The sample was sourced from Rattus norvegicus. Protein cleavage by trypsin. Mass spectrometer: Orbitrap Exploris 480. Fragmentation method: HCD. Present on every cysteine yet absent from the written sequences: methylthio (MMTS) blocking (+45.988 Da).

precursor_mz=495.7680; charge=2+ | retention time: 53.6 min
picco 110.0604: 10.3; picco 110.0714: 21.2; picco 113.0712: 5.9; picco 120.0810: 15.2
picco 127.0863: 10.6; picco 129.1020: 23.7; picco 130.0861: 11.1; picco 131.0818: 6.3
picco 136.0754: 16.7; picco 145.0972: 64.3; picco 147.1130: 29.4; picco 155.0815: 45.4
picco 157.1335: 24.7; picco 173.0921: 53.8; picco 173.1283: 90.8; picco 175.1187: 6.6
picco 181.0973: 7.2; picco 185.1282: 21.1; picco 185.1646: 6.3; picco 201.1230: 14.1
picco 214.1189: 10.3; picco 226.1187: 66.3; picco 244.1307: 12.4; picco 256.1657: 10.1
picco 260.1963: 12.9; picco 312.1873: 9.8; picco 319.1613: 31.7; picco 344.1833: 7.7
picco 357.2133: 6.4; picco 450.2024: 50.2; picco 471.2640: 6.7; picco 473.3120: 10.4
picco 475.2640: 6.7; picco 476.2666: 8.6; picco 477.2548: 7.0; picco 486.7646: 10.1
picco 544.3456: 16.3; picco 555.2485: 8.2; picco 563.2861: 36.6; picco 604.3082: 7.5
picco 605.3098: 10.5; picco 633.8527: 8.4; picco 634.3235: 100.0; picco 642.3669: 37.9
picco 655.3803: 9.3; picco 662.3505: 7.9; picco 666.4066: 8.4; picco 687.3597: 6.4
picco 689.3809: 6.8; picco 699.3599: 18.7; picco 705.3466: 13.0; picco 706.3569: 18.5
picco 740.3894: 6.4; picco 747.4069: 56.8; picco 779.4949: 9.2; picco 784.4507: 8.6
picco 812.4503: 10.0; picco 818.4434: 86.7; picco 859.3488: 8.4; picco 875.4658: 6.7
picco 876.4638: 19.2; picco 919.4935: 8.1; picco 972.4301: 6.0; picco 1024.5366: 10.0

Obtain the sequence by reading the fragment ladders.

The neutral mass is 989.521 Da for the 2+ precursor at m/z 495.7680.

The y series is read from the C-terminus and starts from water plus a proton (19.018):
y1 147.1130: +128.0952 = K
y3 319.1613: +172.0483 = a mass that would fit D + G
y4 450.2024: +131.0411 = M
y5 563.2861: +113.0837 = L/I
y6 634.3235: +71.0374 = A
y7 747.4069: +113.0834 = L/I
y8 818.4434: +71.0365 = A
y9 919.4935: +101.0501 = T
End of the y ladder to MH+: 71.04 = A

The b ladder begins at 1.007 (a proton) and is read from the N-terminus:
b2 173.0921: +172.0848 = a mass that would fit A + T
b3 244.1307: +71.0386 = A
b4 357.2133: +113.0826 = L/I

What the steps support is ATALALM[172.0483]K; they leave the rest open. Each L may be isoleucine.

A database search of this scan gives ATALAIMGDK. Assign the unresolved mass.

- GD: calculated 172.048, observed 172.0483
The whole peptide comes to 989.522 Da, against 989.521 measured.

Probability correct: 0.99
Marked peaks:
ion	m/z
y1-H2O	129.1020
y1-NH3	130.0861
a2	145.0972
y1	147.1130
b2-H2O	155.0815
int AL-CO	157.1335
b2	173.0921
int AL	185.1282
b3-H2O	226.1187
b3	244.1307
int ALA	256.1657
y3	319.1613
b4	357.2133
y4	450.2024
parent-H2O^2	486.7646
y5	563.2861
y6	634.3235
y7	747.4069
y8	818.4434
y9	919.4935
Another precursor seems to contribute: SINRPMLQAAAALK (3+), giving b2 201.1230, y2 260.1963, b4 471.2640, y5 473.3120, y6 544.3456, b6 699.3599, b7 812.4503